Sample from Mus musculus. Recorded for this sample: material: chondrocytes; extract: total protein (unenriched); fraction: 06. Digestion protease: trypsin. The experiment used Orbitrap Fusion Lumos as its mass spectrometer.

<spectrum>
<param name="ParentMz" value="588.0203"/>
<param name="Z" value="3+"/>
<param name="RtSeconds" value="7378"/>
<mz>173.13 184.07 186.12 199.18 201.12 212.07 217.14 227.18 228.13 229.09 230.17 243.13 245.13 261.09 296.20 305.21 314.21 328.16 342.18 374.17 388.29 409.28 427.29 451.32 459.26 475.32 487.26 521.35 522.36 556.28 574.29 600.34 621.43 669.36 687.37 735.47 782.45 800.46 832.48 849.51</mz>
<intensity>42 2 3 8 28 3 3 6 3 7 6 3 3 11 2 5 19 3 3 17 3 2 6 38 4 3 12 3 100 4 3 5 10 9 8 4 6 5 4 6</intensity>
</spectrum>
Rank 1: TVLIMELINNVAK[+304.2071]
Confidence in the match: 99%
Chemical formula: C73[13C]7H141N17[15N]2O22S
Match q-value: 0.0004
Organism: Mus musculus
Precursor neutral mass: 1761.039 Da
Annotation: 522.36 (y2); 173.13 (a2); 451.32 (y1); 201.12 (b2); 314.21 (b3); 374.17 (internal-IME); 487.26 (internal-LIME); 261.09 (internal-ME); 621.43 (y3); 669.36 (b6-H2O); 687.37 (b6); 199.18 (internal-LI-CO); 229.09 (internal-NN); 227.18 (internal-LI); 849.51 (y5); 427.29 (b4); 782.45 (b7-H2O); 800.46 (b7); 305.21 (intact tag); 735.47 (y4); 832.48 (y5-NH3); 328.16 (internal-NNV); 245.13 (internal-IM); 228.13 (internal-IN); 342.18 (internal-INN); 217.14 (internal-IM-CO); 243.13 (internal-EL); 409.28 (b4-H2O); 296.20 (b3-H2O)